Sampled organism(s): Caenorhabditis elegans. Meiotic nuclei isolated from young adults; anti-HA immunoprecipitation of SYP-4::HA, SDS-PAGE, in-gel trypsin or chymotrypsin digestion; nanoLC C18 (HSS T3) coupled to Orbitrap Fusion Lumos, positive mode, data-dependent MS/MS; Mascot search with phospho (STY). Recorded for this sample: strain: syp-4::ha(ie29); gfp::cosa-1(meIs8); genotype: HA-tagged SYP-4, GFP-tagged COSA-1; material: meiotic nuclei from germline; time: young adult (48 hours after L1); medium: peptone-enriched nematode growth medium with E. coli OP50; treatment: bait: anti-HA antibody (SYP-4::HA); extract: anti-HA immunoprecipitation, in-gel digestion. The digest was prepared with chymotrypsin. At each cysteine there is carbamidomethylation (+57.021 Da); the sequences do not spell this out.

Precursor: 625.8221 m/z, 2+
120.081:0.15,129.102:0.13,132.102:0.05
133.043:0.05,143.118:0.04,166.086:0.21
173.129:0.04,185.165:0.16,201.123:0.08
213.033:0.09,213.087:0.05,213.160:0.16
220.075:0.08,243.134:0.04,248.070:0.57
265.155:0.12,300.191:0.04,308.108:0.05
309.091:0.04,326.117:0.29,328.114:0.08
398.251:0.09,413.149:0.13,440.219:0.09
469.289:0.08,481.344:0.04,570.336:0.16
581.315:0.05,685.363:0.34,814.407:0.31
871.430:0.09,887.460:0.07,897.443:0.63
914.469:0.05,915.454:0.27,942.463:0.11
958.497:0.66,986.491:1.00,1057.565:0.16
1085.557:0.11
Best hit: RIQATDETAVF
P(correct): 0.99
Molecular formula: C54H87N15O19; Precursor error: -0.5 ppm; Matched intensity: 62%; Cleavages seen: 8 of 10; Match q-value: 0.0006; Protein match: DNA-directed RNA polymerase III subunit RPC3 (let-611, Q8IG67); Location: 127-137; Order not fixed by the main ion series: R1-Q3
Matched peaks: [(986.491, "b9"), (958.497, "a9"), (897.443, "b8-H2O"), (685.363, "b6"), (814.407, "b7"), (915.454, "b8"), (166.086, "y1"), (570.336, "b5"), (1057.565, "a10"), (120.081, "immonium F"), (265.155, "y2"), (1085.557, "b10"), (398.251, "b3"), (469.289, "b4"), (887.460, "a8")]